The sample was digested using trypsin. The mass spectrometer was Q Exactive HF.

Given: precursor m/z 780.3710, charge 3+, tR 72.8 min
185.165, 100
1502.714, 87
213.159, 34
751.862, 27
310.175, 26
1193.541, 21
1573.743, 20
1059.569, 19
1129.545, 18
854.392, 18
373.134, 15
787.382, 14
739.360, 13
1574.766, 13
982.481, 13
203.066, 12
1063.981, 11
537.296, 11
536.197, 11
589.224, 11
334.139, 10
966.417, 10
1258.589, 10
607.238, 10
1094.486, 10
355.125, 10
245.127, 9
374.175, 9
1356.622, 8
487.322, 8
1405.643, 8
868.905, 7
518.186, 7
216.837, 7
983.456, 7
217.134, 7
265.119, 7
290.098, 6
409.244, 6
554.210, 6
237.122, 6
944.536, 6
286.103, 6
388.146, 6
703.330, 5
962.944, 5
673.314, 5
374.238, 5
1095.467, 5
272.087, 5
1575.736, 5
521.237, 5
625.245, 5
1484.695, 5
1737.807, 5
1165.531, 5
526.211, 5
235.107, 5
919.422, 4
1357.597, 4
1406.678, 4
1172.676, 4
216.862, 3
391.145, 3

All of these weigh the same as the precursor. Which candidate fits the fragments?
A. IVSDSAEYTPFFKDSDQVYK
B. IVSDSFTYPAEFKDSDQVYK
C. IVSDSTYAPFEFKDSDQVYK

Option C. b and y ions with a match: 11 for A, 12 for B and 19 for C.

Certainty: 0.99
Peak labels: a2 185.165, internal SD 203.066, b2 213.159, internal PF-CO 217.134, internal YA 235.107, internal TY-CO 237.122, internal PF 245.127, internal TY 265.119, internal SDS-H2O 272.087, internal SDS 290.098, y2 310.175, internal SDST 391.145, y3 409.244, internal PFEF 521.237, y4 537.296, y11++ 703.330, y6 739.360, y12++ 751.862, y13++ 787.382, y7 854.392, y14++ 868.905, y15++ 919.422, y16++ 962.944, y8 982.481, y18++ 1063.981, y9 1129.545, y10 1258.589, y11 1405.643, y12-H2O 1484.695, y12 1502.714, y13 1573.743